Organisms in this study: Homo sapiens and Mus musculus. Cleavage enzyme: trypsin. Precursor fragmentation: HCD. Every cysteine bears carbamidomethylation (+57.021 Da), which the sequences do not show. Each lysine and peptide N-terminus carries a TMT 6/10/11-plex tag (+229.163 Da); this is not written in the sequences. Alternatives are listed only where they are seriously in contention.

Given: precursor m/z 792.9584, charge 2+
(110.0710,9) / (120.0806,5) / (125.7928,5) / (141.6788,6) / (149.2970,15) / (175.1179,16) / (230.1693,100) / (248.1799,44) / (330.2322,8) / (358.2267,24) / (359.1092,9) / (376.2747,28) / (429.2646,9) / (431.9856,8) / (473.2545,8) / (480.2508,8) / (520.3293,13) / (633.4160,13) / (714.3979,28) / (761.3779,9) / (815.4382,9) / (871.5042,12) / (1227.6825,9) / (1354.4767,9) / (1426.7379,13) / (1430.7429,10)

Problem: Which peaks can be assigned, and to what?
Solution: y1 +K 376.2747 | y3 +SG 520.3293 | y4 +L 633.4160 | y6 +TH 871.5042 | y10 1227.6825 | b1 +Q 358.2267 | b2 +A 429.2646 | b5 +GLD 714.3979 | b6 +T 815.4382 | a1 330.2322 | imm(H) 110.0710 | whole tag 230.1693

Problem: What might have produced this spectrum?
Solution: QAGLDTHLSGK
How sure: 99%

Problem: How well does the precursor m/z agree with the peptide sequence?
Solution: The theoretical value, m/z 792.9591, yields a relative error of -0.9 ppm.